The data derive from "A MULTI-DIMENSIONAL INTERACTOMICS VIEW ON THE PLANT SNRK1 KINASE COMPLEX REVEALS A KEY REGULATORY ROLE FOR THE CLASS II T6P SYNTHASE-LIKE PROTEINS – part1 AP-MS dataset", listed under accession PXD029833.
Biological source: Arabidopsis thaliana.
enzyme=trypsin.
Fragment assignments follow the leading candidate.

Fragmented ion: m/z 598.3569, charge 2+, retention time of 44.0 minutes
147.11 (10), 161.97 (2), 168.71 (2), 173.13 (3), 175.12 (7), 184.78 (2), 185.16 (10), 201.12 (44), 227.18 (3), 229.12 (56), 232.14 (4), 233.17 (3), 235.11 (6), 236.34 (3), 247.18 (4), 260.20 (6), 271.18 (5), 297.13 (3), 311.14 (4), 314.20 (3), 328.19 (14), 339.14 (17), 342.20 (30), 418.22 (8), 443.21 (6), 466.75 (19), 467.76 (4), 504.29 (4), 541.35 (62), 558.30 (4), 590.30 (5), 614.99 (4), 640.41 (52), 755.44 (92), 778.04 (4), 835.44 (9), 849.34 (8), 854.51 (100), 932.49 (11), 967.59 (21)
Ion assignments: 175.12 y1 | 232.14 y2 | 541.35 y5 | 271.18 y5++ | 640.41 y6 | 755.44 y7 | 854.51 y8 | 967.59 y9 | 229.12 b2 | 342.20 b3 | 201.12 a2 | 314.20 a3 | 227.18 int LI | 328.19 int IVD
Proposed sequence: DLIVDVPVLGR (confidence 0.99)
Error: +1.7 ppm
Share of listed intensity explained: 75%
Bond coverage: 7 of 10
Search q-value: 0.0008
Precursor neutral mass: 1194.699 Da
Stretches of unproven order: D1-L2, P7-L9